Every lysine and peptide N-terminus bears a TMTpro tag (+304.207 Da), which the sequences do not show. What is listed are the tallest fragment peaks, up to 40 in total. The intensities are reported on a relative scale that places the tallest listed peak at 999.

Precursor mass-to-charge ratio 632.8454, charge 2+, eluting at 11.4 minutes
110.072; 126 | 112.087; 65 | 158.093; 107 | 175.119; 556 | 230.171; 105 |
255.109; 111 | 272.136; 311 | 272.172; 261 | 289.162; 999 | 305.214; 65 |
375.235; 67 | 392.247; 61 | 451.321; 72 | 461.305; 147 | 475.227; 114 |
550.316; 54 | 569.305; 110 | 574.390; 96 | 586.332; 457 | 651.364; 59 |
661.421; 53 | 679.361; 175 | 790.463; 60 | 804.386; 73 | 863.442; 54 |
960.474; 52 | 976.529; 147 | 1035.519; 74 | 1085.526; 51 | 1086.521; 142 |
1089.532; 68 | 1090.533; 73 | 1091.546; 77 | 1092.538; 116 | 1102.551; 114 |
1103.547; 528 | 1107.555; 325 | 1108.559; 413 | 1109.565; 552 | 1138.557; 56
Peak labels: 175.119: y1+; 289.162: y2+; 586.332: y5+; 392.247: b1+; 550.316: b3+; 679.361: b4+; 863.442: b6+; 976.529: b7+; 158.093: y1-NH3+; 272.136: y2-NH3+; 569.305: y5-NH3+; 651.364: a4+; 112.087: imm. R-NH3; 305.214: intact tag
Interpretation: SASEPSLNR, firm, 99%
Calculated monoisotopic mass: 1263.6744 Da
Precursor error: +1.5 ppm
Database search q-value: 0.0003
Source protein: Serine/threonine-protein kinase B-raf (Braf, P28028)
Measured neutral mass: 1263.676 Da
Order not shown by the fragments: A2-S3, P5-S6

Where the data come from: Derived from Mus musculus. Sample details: run type: fraction series; material: liver; fraction: 15. The proteins had been digested by trypsin. Data were collected with HCD fragmentation on Orbitrap Exploris 480.